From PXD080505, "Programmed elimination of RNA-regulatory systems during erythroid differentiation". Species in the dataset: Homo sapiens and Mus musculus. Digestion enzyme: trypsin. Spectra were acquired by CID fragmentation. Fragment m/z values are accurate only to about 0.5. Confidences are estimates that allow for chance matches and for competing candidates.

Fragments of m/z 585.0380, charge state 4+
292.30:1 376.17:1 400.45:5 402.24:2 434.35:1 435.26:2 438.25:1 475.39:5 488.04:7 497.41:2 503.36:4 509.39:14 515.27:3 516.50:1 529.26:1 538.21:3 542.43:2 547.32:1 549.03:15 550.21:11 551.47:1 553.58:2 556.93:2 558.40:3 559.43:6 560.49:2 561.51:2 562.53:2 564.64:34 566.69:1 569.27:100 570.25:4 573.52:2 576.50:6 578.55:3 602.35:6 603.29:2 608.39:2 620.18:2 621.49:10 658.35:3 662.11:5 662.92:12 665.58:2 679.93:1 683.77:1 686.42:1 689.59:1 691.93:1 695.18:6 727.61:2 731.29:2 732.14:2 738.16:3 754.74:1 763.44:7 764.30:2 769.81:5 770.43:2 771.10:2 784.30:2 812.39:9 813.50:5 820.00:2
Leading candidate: (+229.16)-N(+0.98)GLSPIHM(+15.99)AAQGDHLDC(+57.02)VR
Reliability: 0.98
Not ruled out: none found
Modified residues: a TMT 6/10/11-plex tag on the N-terminus, deamidation on N1, oxidation on M8 and carbamidomethylation on C17 | Chemical formula: C94[13C]4H158N29[15N]O32S2 | Explained intensity: 21% | Cleavages seen: 6 of 18 | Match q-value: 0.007 | Measured neutral mass: 2336.123 Da
Peak labels: 549.03 [y(4)] | 662.11 [y(5)] | 621.49 [y(11)(2+)] | 763.44 [y(13)(2+)] | 509.39 [y(13)(3+)] | 515.27 [b(3)] | 812.39 [b(6)] | 769.81 [b(13)(2+)] | 813.50 [b(6)+i]